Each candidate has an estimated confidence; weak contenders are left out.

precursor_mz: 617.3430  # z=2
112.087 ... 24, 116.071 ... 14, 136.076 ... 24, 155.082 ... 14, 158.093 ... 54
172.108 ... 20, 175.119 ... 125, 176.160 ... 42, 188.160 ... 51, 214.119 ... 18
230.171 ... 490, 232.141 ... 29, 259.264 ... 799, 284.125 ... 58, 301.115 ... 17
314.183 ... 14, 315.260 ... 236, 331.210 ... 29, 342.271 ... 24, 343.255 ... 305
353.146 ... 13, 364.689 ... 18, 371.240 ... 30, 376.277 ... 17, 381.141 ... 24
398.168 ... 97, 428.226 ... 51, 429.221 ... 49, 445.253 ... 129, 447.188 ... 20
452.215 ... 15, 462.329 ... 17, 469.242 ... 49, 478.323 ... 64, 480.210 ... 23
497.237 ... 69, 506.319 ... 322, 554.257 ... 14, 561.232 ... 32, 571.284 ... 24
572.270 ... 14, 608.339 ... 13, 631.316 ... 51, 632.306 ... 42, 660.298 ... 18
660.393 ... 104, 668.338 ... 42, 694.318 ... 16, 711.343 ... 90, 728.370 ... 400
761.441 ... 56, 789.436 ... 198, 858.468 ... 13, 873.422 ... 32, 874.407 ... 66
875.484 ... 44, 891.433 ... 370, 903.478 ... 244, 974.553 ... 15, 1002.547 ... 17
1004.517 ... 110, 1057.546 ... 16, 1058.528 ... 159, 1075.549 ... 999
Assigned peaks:
ion	m/z
imm(R-NH3)	112.087
imm(Y)	136.076
internal PG	155.082
y1-NH3	158.093
y1	175.119
internal NV	214.119
whole tag	230.171
y2	232.141
internal PGE	284.125
internal GEN	301.115
y3-NH3	314.183
a1	315.260
y3	331.210
b1	343.255
y7²⁺	364.689
internal PGEN	398.168
y4-NH3	428.226
y4	445.253
internal YPGE	447.188
a2	478.323
internal PGENV	497.237
b2	506.319
internal PGENVG	554.257
parent-H2O²⁺	608.339
y6	631.316
b4	660.393
y7-NH3	711.343
y7	728.370
a5	761.441
b5	789.436
y8-H2O	873.422
y8-NH3	874.407
a6	875.484
y8	891.433
b6	903.478
a7	974.553
b7	1002.547
Putative peptide: (+229.16)-IYPGENVGR (99%)
Share of listed intensity explained: 59%; Protein: Large ribosomal subunit protein bL27 (rpmA, P05657); Species: Bacillus subtilis; Stretches of unproven order: none

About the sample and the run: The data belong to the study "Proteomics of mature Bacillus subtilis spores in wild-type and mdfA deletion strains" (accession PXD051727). Species: Bacillus subtilis PY79. Recorded for this sample: strain: PY79; material: mature spores; extract: high pH reversed-phase peptide fraction; fraction: 2. Enzymatic digestion was performed using trypsin. The mass spectrometer used for acquisition was Orbitrap Fusion.